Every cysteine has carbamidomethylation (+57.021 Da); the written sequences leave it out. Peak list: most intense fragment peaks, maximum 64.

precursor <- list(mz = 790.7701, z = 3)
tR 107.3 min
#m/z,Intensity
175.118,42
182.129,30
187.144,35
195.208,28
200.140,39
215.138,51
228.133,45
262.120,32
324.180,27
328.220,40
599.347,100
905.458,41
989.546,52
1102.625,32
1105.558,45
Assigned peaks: 175.12: y1, 599.35: y5, 989.55: y8, 1102.63: y9, 215.14: b2, 328.22: b3, 187.14: a2, 200.14: int QV-CO, 228.13: int QV
Putative IDs:
1. TLLVADEASTPAVLYQVPVVER [probable, 90%]
Formula: C107H176N26O34; Monoisotopic mass: 2369.2842 Da; Mass error: +1.8 ppm; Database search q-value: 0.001; Neutral mass: 2369.288 Da

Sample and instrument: Sample: Microbacterium sp. LEw-1055. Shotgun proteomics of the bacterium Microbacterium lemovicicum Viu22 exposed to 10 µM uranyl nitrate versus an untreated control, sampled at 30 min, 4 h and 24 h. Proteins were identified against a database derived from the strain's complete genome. Conditions of this sample: strain: Viu22. Protease for the digest: trypsin. Spectrometer: Q Exactive HF.